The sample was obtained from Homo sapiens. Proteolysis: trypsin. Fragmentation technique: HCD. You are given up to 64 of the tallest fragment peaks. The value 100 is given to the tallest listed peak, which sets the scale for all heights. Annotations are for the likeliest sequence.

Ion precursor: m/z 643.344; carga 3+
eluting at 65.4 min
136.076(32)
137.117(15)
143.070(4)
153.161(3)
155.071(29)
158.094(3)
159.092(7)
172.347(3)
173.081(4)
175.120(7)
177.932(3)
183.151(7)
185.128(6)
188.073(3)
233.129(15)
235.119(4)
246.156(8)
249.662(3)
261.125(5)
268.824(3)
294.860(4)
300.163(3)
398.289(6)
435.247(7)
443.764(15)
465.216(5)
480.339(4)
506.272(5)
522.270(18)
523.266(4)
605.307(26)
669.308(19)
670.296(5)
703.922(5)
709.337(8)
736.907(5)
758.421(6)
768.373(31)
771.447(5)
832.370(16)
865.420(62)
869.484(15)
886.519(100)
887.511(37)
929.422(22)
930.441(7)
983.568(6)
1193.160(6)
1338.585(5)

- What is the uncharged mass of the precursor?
  1927.010 Da. Working: subtract the proton mass 1.00728 from the m/z, then multiply by 3.

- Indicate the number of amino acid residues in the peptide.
  15 amino acid residues.

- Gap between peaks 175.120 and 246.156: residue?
  For a gap of 71.036, the match is alanine (A), with residue mass 71.037.

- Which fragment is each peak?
  175.120 → y1 +R
246.156 → y2 +A
522.270 → y4 +FE
669.308 → y5 +M(+15.99)
832.370 → y6 +Y
929.422 → y7 +P
465.216 → y7^2
398.289 → b3 +KLR
886.519 → b7
443.764 → b7^2
158.094 → y1-NH3
605.307 → y5-CH4SO
768.373 → y6-CH4SO
865.420 → y7-CH4SO
869.484 → b7-NH3
435.247 → b7-NH3^2
233.129 → internal PY-CO
261.125 → internal PY
136.076 → imm. Y

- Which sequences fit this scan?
  KLRPLYDIPYM(+15.99)FEAR 99%

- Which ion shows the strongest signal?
  The annotation at m/z 886.519 is b7, which stands for the first 7 residues (KLRPLYD), charge 1+.